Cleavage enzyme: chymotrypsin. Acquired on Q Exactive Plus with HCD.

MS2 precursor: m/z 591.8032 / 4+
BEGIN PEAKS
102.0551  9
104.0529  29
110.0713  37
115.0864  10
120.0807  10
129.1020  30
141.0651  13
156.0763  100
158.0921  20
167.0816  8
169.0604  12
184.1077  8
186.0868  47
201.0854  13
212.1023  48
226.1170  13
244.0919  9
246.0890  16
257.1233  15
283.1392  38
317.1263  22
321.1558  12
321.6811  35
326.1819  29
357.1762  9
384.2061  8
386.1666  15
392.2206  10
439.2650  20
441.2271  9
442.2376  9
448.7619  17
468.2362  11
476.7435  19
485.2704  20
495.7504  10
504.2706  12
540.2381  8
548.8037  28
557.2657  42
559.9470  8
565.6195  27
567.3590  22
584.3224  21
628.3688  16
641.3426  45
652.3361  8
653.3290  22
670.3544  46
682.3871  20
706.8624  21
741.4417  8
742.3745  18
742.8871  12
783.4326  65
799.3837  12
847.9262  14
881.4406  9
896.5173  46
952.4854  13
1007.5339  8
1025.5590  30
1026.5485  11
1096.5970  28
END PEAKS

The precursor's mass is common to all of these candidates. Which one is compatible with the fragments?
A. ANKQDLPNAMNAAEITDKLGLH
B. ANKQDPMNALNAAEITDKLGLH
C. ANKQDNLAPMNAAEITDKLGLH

A, that is, ANKQDLPNAMNAAEITDKLGLH. b and y ions that find a matching peak: 27 for A, 17 for B and 20 for C.

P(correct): 99%
Assigned peaks:
ion	m/z
y1	156.0763
y7	783.4326
internal PN	212.1023
b2	186.0868
b6	670.3544
y8	896.5173
y12 2+	641.3426
b5	557.2657
internal PNA	283.1392
immonium H	110.0713
y9	1025.5590
immonium M	104.0529
y3	326.1819
y10	1096.5970
y10 2+	548.8037
y16 3+	565.6195
b6-NH3	653.3290
internal NAM	317.1263
y5	567.3590
y11 2+	584.3224
y13 2+	706.8624
internal KQDL	485.2704
a2	158.0921
y4	439.2650
y6	682.3871
b9 2+	476.7435
y14 2+	742.3745
y8 2+	448.7619
internal MN	246.0890
internal NAAE	386.1666
internal NAA	257.1233
y16 2+	847.9262
b9	952.4854
internal AE	201.0854
b2-NH3	169.0604
b9-NH3 2+	468.2362
y7 2+	392.2206
internal QDL	357.1762
internal QD	244.0919
b8	881.4406
b8 2+	441.2271
b4	442.2376
immonium E	102.0551
b7 2+	384.2061
internal PN-CO	184.1077
b5-NH3	540.2381
b6-H2O	652.3361